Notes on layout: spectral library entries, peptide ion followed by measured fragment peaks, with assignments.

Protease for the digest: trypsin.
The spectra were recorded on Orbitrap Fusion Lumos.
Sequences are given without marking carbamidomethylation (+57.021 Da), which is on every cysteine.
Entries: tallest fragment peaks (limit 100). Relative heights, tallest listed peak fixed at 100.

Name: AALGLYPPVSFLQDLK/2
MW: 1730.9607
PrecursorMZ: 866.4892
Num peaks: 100
143.12 8
147.11 8 y1+
157.13 3
159.09 6
169.13 4
171.11 9
175.12 8
183.11 4
183.15 8
197.13 6
201.12 10
211.14 10
215.14 4
225.10 6
226.12 21
229.12 6
233.13 4
233.16 19
235.11 16
242.15 11 internal-ALG
243.13 9
247.07 12
260.20 6 y2+
261.12 5
261.16 8
263.10 12
268.17 4
284.20 4 internal-LGL
285.19 6 a4+
294.18 8 internal-PPV
313.19 23 b4+
327.24 5
334.18 4 internal-GLY
355.24 5 internal-ALGL
357.16 4
367.14 9
374.21 7 internal-LYP
376.19 4
378.12 13
381.25 4
394.15 8
398.28 13 a5+
405.22 5
426.27 8 b5+
427.19 8
431.23 11 internal-GLYP
448.26 7
454.17 13
473.27 4
476.25 11 internal-SFLQ
482.24 7
482.71 14
498.69 4
503.28 5 y4+
510.23 11
516.32 4
528.28 5 internal-PPVSF
544.31 6 internal-PVSFL
548.23 7
561.34 4
569.19 9
572.32 18 y10++
586.20 5
592.25 4
603.23 11
616.37 5 y5+
624.28 11
640.23 14
641.37 8 internal-PPVSFL
721.29 5
722.28 9
739.30 44
754.32 4
763.43 4 y6+
769.42 7
794.31 6
836.37 5
850.47 10 y7+
851.33 4
853.38 6
884.45 23
936.43 7
947.40 5
949.53 5 y8+
964.41 38
984.45 5
996.41 4
997.53 6
1046.59 21 y9+
1047.53 4
1095.45 14
1125.62 5 y10-H2O+
1143.64 100 y10+
1171.42 6
1226.48 4
1242.45 5
1306.71 19 y11+
1341.53 14
1476.79 4 y13+
1488.59 4
Estimated probability: 99%

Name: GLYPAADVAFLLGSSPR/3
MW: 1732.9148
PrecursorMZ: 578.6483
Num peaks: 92
141.10 4 internal-PA-CO
143.12 13 a2+
147.11 10
159.08 5
159.09 8
166.09 3
169.10 6 internal-PA
170.06 3
171.11 9 b2+
173.13 10
175.12 13 y1+
178.28 5
183.15 4
185.13 5
185.16 5
186.12 6
187.14 3
197.13 3
199.11 3
199.18 7 internal-LL-CO
200.89 2
201.12 12
213.16 4
215.10 3 internal-DV
215.14 3
219.15 3
227.10 5
227.17 3 internal-LL
228.13 3
229.12 4
233.17 4
240.13 8 internal-PAA
244.17 5
249.12 3
255.14 7 y2-NH3+
260.20 3
263.14 3
272.17 6 y2+
283.14 3
286.14 4 internal-ADV
288.20 4
289.16 4
293.11 3
334.18 6 b3+
342.17 4 y3-NH3+
355.07 4
355.16 21 internal-PAAD
356.07 3
359.20 4 y3+
426.24 5
446.23 12 y4+
448.21 3
454.23 9 internal-PAADV
468.23 4
485.25 5 y5-H2O+
486.30 3
497.28 3
503.26 100 y5+
511.73 3
518.22 3
525.27 10 internal-PAADVA
545.14 3
557.29 3
569.90 3
573.28 3
598.33 3 y6-H2O+
616.34 51 y6+
644.34 4
645.34 4
654.30 3
672.33 11
688.33 9 b7+
701.36 4
729.42 16 y7+
757.42 3
766.87 6
785.42 10
786.44 3
807.40 4
835.41 6
842.42 4
858.43 9 b9+
865.40 3
872.49 6
876.49 19 y8+
891.45 3
935.46 7
947.53 16 y9+
1005.51 5 b10+
1046.60 7 y10+
1161.61 8
1303.70 6 y13+
Estimated probability: 99%

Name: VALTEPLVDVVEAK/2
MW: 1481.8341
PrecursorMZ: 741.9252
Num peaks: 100
129.10 28 y1-H2O+
130.06 5
130.09 10 y1-NH3+
136.08 32
141.10 7
143.12 20 a2+
147.11 20 y1+
157.10 21
157.13 9
159.09 10
169.10 16
169.13 5
171.11 36 b2+
173.13 8
175.12 20
178.28 6
183.11 6
183.15 14
185.09 14
185.13 11
185.16 20
187.07 5
187.14 7
197.13 19
199.11 5
199.18 8
200.14 6 y2-H2O+
201.12 11 y2-NH3+
211.14 12
213.09 7
213.16 15
215.14 20
216.10 5
218.15 7 y2+
226.12 7
227.18 5
229.12 8
231.10 11
239.17 7
249.13 6
254.15 6
261.16 6
262.12 7
268.17 9
278.08 7
283.14 5
284.20 10 b3+
299.17 10
300.16 5 internal-VEA
310.21 6 internal-PLV
312.16 8
316.17 5
326.17 8
330.17 5 y3-NH3+
367.24 10 b4-H2O+
371.15 7
383.19 11
385.25 5 b4+
397.21 8
401.20 7
407.12 6
425.24 21 internal-PLVD
430.21 11
446.26 12 y4+
485.28 16 y9++
496.28 5 b5-H2O+
501.29 5
524.31 16 internal-PLVDV
545.33 12 y5+
623.38 9 internal-PLVDVV
660.36 18 y6+
697.86 5
698.37 7
717.39 7
724.38 7
727.35 8
752.42 9
758.35 7
759.42 13 y7+
806.38 5
816.46 8
841.40 10
872.50 5 y8+
882.49 5
954.48 14
963.52 11
969.56 100 y9+
1026.47 9
1053.54 6
1068.49 5
1098.60 15 y10+
1099.58 5
1167.58 5
1199.65 26 y11+
1200.63 6
1233.60 6
1234.58 6
1297.65 16
1298.67 9
1312.73 9 y12+
Estimated probability: 99%

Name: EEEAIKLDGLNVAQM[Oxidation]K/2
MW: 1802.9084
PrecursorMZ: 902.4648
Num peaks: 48
147.11 47 y1+
158.09 16
168.07 17
175.12 70
178.31 32
185.09 20
185.88 20
201.09 69 internal-EA
212.10 25
213.09 28
230.15 21 y2-CH4SO+
231.10 20 a2+
241.08 87 b2-H2O+
259.09 44 b2+
294.15 64 y2+
304.15 34
314.17 26 internal-EAI
341.18 36
342.13 23
358.21 26 y3-CH4SO+
370.12 69 b3-H2O+
375.19 24
388.14 71 b3+
397.21 43
404.20 30 y3-H2O+
415.22 50
429.25 30 y4-CH4SO+
441.16 76 b4-H2O+
459.17 100 b4+
468.24 38
486.26 29
493.24 43 y4+
527.32 29
642.35 31 y6-CH4SO+
811.44 31
812.47 27
857.38 24
858.44 34
870.45 56
876.44 34 y8+
893.44 26 precursor-H2O++
927.48 61 y9-CH4SO+
991.48 25 y9+
1040.58 81 y10-CH4SO+
1104.57 48 y10+
1168.67 82 y11-CH4SO+
1212.60 37 b11+
1232.66 65 y11+
Estimated probability: 99%

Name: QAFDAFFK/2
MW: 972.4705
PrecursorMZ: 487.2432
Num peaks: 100
101.07 7 a1+
102.05 5
110.07 21
120.08 100 imm F
127.09 3
129.07 2
129.10 32 y1-H2O+
130.07 6
130.09 19 y1-NH3+
136.08 20
143.12 3
147.11 33 y1+
154.10 8
155.08 16
156.08 4
157.13 3
159.09 7
171.11 3
172.11 7 a2+
173.09 2
173.13 2
175.12 15
182.09 10 b2-H2O+
183.08 6 b2-NH3+
183.11 3
183.15 3
185.13 4
185.16 4
187.11 6
191.12 5 internal-AF-CO
197.13 3
199.18 4
200.10 3 b2+
201.12 6
209.10 4
215.14 6
217.10 3
217.13 23
219.11 3 internal-AF
221.13 5
223.15 4
226.12 3
233.16 4
235.11 2 internal-FD-CO
243.14 3
244.17 2
245.13 11
251.15 6
260.20 4
261.16 4
263.10 9 internal-FD
267.15 3
272.17 3
276.17 6 y2-H2O+
283.66 2
288.20 3
294.18 32 y2+
307.18 2
322.19 14
330.14 3 b3-NH3+
334.14 17 internal-AFD
340.20 3
353.19 3
399.17 5
407.27 3
435.27 5
441.25 11 y3+
444.19 10 b4-H2O+
445.17 8 b4-NH3+
469.25 5
470.27 2
476.28 3
478.24 12 precursor-H2O++
481.21 5 internal-FDAF
512.29 18 y4+
515.23 18 b5-H2O+
516.22 3
538.32 3
544.33 3
550.28 2
553.31 2
554.34 3
566.31 5
582.34 7
609.30 2 y5-H2O+
613.34 6
615.36 8
627.32 25 y5+
634.30 6
662.30 13 b6-H2O+
679.39 3
705.40 3
728.45 12
729.44 6
730.46 2
758.40 4
761.44 3
774.38 15 y6+
845.42 4 y7+
875.51 9
Estimated probability: 99%